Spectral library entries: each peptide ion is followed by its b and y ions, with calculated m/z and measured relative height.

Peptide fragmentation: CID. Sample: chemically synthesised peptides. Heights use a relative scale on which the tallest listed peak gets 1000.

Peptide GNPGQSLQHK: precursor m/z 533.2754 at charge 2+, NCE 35
Mz 172.0717 Int 10 "b2", Mz 269.1244 Int 3 "b3", Mz 284.1717 Int 15 "y2", Mz 306.6768 Int 1 "y5^2", Mz 326.1459 Int 7 "b4", Mz 370.7061 Int 4 "y6^2"
Mz 399.2169 Int 3 "y7^2", Mz 412.2303 Int 13 "y3", Mz 447.7432 Int 1000 "y8^2", Mz 454.2045 Int 10 "b5", Mz 460.2227 Int 1 "b9^2", Mz 504.7647 Int 13 "y9^2"
Mz 525.3143 Int 161 "y4", Mz 541.2365 Int 2 "b6", Mz 612.3464 Int 61 "y5", Mz 654.3206 Int 6 "b7", Mz 740.4050 Int 19 "y6", Mz 782.3792 Int 14 "b8"
Mz 797.4265 Int 23 "y7", Mz 894.4792 Int 75 "y8", Mz 919.4380 Int 24 "b9"

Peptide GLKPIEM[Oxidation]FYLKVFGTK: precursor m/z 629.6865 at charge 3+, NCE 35
Mz 248.1605 Int 2 "y2", Mz 255.1759 Int 1 "b5^2", Mz 276.1630 Int 1 "y5^2", Mz 299.2078 Int 6 "b3", Mz 305.1819 Int 6 "y3", Mz 340.2105 Int 10 "y6^2"
Mz 393.2149 Int 3 "b7^2", Mz 396.2605 Int 4 "b4", Mz 396.7525 Int 8 "y7^2", Mz 452.2504 Int 20 "y4", Mz 466.7491 Int 3 "b8^2", Mz 478.2842 Int 10 "y8^2"
Mz 509.3446 Int 7 "b5", Mz 548.2808 Int 5 "b9^2", Mz 551.3188 Int 51 "y5", Mz 551.8184 Int 51 "y9^2", Mz 604.8228 Int 11 "b10^2", Mz 638.3872 Int 7 "b6"
Mz 668.8703 Int 3 "b11^2", Mz 679.4138 Int 24 "y6", Mz 689.8574 Int 17 "y11^2", Mz 718.4045 Int 6 "b12^2", Mz 746.3994 Int 18 "y12^2", Mz 785.4226 Int 35 "b7"
Mz 792.4978 Int 46 "y7", Mz 794.9258 Int 1000 "y13^2", Mz 858.9733 Int 61 "y14^2", Mz 870.9733 Int 9 "b15^2", Mz 915.5153 Int 2 "y15^2", Mz 932.4910 Int 10 "b8"
Mz 955.5612 Int 16 "y8", Mz 1095.5543 Int 6 "b9", Mz 1102.6295 Int 7 "y9", Mz 1208.6384 Int 8 "b10", Mz 1249.6649 Int 3 "y10", Mz 1378.7075 Int 1 "y11"

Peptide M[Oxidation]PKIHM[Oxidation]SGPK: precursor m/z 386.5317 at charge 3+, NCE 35
Mz 147.1128 Int 94 "y1", Mz 187.0988 Int 15 "b3^2", Mz 243.6409 Int 153 "b4^2", Mz 244.1656 Int 125 "y2", Mz 245.0954 Int 59 "b2", Mz 268.1309 Int 77 "y5^2"
Mz 301.1870 Int 39 "y3", Mz 312.1703 Int 407 "b5^2", Mz 336.6603 Int 81 "y6^2", Mz 373.1904 Int 125 "b3", Mz 385.6880 Int 4 "b6^2", Mz 388.2191 Int 12 "y4"
Mz 393.2024 Int 773 "y7^2", Mz 429.2040 Int 90 "b7^2", Mz 457.2498 Int 407 "y8^2", Mz 457.7148 Int 560 "b8^2", Mz 486.2745 Int 74 "b4", Mz 505.7762 Int 672 "y9^2"
Mz 506.2411 Int 1000 "b9^2", Mz 535.2545 Int 415 "y5", Mz 623.3334 Int 102 "b5", Mz 672.3134 Int 25 "y6", Mz 770.3688 Int 36 "b6", Mz 785.3975 Int 33 "y7"
Mz 914.4222 Int 10 "b8"

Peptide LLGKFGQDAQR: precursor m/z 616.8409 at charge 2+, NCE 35
Mz 175.1190 Int 70 "y1", Mz 227.1754 Int 33 "b2", Mz 280.1837 Int 8 "b5^2", Mz 284.1969 Int 16 "b3", Mz 303.1775 Int 18 "y2", Mz 309.1537 Int 149 "y5^2"
Mz 374.2146 Int 342 "y3", Mz 411.1987 Int 11 "y7^2", Mz 412.2918 Int 87 "b4", Mz 465.7558 Int 9 "b9^2", Mz 475.2462 Int 104 "y8^2", Mz 489.2416 Int 114 "y4"
Mz 503.7569 Int 914 "y9^2", Mz 559.3602 Int 268 "b5", Mz 560.2989 Int 292 "y10^2", Mz 674.3217 Int 635 "y6", Mz 744.4403 Int 62 "b7", Mz 821.3900 Int 1000 "y7"
Mz 859.4672 Int 191 "b8", Mz 930.5043 Int 18 "b9", Mz 949.4850 Int 26 "y8", Mz 1006.5065 Int 221 "y9", Mz 1058.5629 Int 298 "b10", Mz 1119.5906 Int 2 "y10"

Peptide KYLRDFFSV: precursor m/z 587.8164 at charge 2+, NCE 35
Mz 205.1183 Int 163 "y2", Mz 281.1790 Int 2 "b4^2", Mz 292.1656 Int 30 "b2", Mz 338.6925 Int 14 "b5^2", Mz 352.1867 Int 41 "y3", Mz 405.2496 Int 19 "b3"
Mz 412.2267 Int 49 "b6^2", Mz 485.7609 Int 643 "b7^2", Mz 499.2551 Int 61 "y4", Mz 523.7689 Int 11 "y8^2", Mz 529.2769 Int 1000 "b8^2", Mz 561.3508 Int 110 "b4"
Mz 614.2820 Int 4 "y5", Mz 676.3777 Int 347 "b5", Mz 770.3832 Int 100 "y6", Mz 823.4461 Int 177 "b6", Mz 883.4672 Int 390 "y7", Mz 970.5145 Int 328 "b7"
Mz 1046.5305 Int 732 "y8", Mz 1057.5465 Int 48 "b8"

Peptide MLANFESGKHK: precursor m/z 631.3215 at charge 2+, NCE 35
Mz 245.1318 Int 300 "b2", Mz 284.1717 Int 263 "y2", Mz 316.1689 Int 185 "b3", Mz 343.1850 Int 255 "y6^2", Mz 412.2667 Int 62 "y3", Mz 416.7192 Int 151 "y7^2"
Mz 430.2119 Int 181 "b4", Mz 469.2881 Int 136 "y4", Mz 489.7393 Int 95 "b9^2", Mz 509.2592 Int 769 "y9^2", Mz 556.3202 Int 1000 "y5", Mz 558.2687 Int 434 "b10^2"
Mz 565.8013 Int 572 "y10^2", Mz 577.2803 Int 360 "b5", Mz 685.3628 Int 484 "y6", Mz 706.3229 Int 191 "b6", Mz 793.3549 Int 146 "b7", Mz 832.4312 Int 343 "y7"
Mz 850.3763 Int 45 "b8", Mz 946.4741 Int 495 "y8", Mz 978.4713 Int 579 "b9", Mz 1017.5112 Int 872 "y9", Mz 1115.5303 Int 323 "b10", Mz 1130.5953 Int 76 "y10"

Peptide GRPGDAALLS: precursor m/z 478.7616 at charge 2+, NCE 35
Mz 214.1299 Int 10 "b2", Mz 219.1339 Int 45 "y2", Mz 242.1192 Int 1 "b5^2", Mz 311.1826 Int 1 "b3", Mz 313.1562 Int 3 "b7^2", Mz 332.2180 Int 7 "y3"
Mz 368.2041 Int 4 "b4", Mz 369.6983 Int 74 "b8^2", Mz 403.2551 Int 9 "y4", Mz 426.2403 Int 1000 "b9^2", Mz 474.2922 Int 1 "y5", Mz 483.2310 Int 4 "b5"
Mz 554.2681 Int 4 "b6", Mz 589.3192 Int 1 "y6", Mz 625.3052 Int 25 "b7", Mz 646.3406 Int 1 "y7", Mz 738.3893 Int 135 "b8", Mz 743.3934 Int 17 "y8"
Mz 851.4734 Int 21 "b9", Mz 899.4945 Int 2 "y9"

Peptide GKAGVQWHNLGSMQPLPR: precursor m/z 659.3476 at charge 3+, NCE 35
Mz 186.1237 Int 33 "b2", Mz 193.1315 Int 3 "y3^2", Mz 207.1290 Int 7 "b5^2", Mz 257.1608 Int 43 "b3", Mz 271.1583 Int 13 "b6^2", Mz 272.1717 Int 82 "y2"
Mz 314.1823 Int 38 "b4", Mz 364.1979 Int 4 "b7^2", Mz 371.2074 Int 51 "y6^2", Mz 385.2558 Int 39 "y3", Mz 413.2507 Int 64 "b5", Mz 414.7234 Int 32 "y7^2"
Mz 432.7274 Int 95 "b8^2", Mz 443.2342 Int 69 "y8^2", Mz 482.3085 Int 641 "y4", Mz 489.7488 Int 186 "b9^2", Mz 541.3093 Int 88 "b6", Mz 546.2909 Int 438 "b10^2"
Mz 574.8016 Int 148 "b11^2", Mz 610.3671 Int 206 "y5", Mz 618.3176 Int 151 "b12^2", Mz 625.3271 Int 188 "y11^2", Mz 683.8379 Int 122 "b13^2", Mz 718.3668 Int 98 "y12^2"
Mz 727.3886 Int 55 "b7", Mz 741.4076 Int 109 "y6", Mz 747.8672 Int 499 "b14^2", Mz 782.3961 Int 83 "y13^2", Mz 796.3936 Int 35 "b15^2", Mz 828.4396 Int 144 "y7"
Mz 831.9303 Int 151 "y14^2", Mz 852.9355 Int 110 "b16^2", Mz 860.4410 Int 406 "y15^2", Mz 864.4475 Int 105 "b8", Mz 885.4611 Int 353 "y8", Mz 895.9596 Int 1000 "y16^2"
Mz 901.4620 Int 53 "b17^2", Mz 960.0071 Int 23 "y17^2", Mz 978.4904 Int 18 "b9", Mz 998.5452 Int 103 "y9", Mz 1091.5745 Int 5 "b10", Mz 1112.5881 Int 71 "y10"
Mz 1148.5959 Int 20 "b11", Mz 1235.6279 Int 7 "b12", Mz 1249.6470 Int 6 "y11", Mz 1366.6685 Int 8 "b13", Mz 1435.7263 Int 6 "y12"